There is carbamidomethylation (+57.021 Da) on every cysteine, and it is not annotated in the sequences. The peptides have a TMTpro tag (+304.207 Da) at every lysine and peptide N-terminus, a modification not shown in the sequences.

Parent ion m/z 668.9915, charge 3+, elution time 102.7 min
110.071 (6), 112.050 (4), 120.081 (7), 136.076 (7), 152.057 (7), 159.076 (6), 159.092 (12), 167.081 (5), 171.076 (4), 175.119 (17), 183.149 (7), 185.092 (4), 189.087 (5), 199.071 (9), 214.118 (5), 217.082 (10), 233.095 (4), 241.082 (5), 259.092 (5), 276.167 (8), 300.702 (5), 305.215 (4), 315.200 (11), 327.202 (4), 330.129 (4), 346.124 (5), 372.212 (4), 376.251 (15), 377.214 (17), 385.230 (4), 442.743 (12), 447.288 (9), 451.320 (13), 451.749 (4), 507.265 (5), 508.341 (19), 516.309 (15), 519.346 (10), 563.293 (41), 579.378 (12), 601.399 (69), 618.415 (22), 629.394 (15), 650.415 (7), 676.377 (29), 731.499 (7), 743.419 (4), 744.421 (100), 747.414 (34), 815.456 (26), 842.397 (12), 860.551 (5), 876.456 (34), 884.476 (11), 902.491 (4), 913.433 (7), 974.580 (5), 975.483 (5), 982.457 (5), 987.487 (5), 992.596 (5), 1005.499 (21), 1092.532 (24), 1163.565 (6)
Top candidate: AAS(ph)LDASEEALWTTR
Probability: 99%
Modified residues: phosphorylation on S3 | Elemental formula: C77[13C]7H135N20[15N]2O32P | Precursor mass error: +0.0 ppm | Explained intensity: 63% | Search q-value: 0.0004 | Observed mass: 2003.953 Da | Residues the ladder does not order: S3-D5
Marked peaks: 159.08 [int. AS] | 159.09 [imm(W)] | 175.12 [y1] | 189.09 [int. SE-CO] | 199.07 [int. SE-H2O] | 217.08 [int. SE] | 241.08 [int. EE-H2O] | 259.09 [int. EE] | 276.17 [y2] | 305.22 [whole tag] | 330.13 [int. EEA] | 346.12 [int. SEE] | 376.25 [b1] | 377.21 [y3] | 447.29 [b2] | 516.31 [b3-H3PO4] | 563.29 [y4] | 629.39 [b4-H3PO4] | 676.38 [y5] | 744.42 [b5-H3PO4] | 747.41 [y6] | 815.46 [b6-H3PO4] | 842.40 [b5] | 876.46 [y7] | 902.49 [b7-H3PO4] | 913.43 [b6] | 982.46 [b7-H2O] | 987.49 [y8-H2O] | 1005.50 [y8] | 1092.53 [y9] | 1163.57 [y10]

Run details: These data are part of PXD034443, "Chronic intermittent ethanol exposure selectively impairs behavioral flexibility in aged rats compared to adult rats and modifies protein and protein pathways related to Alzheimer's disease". The sample derives from Rattus norvegicus. For digestion, trypsin was used. Data were collected on Q Exactive HF.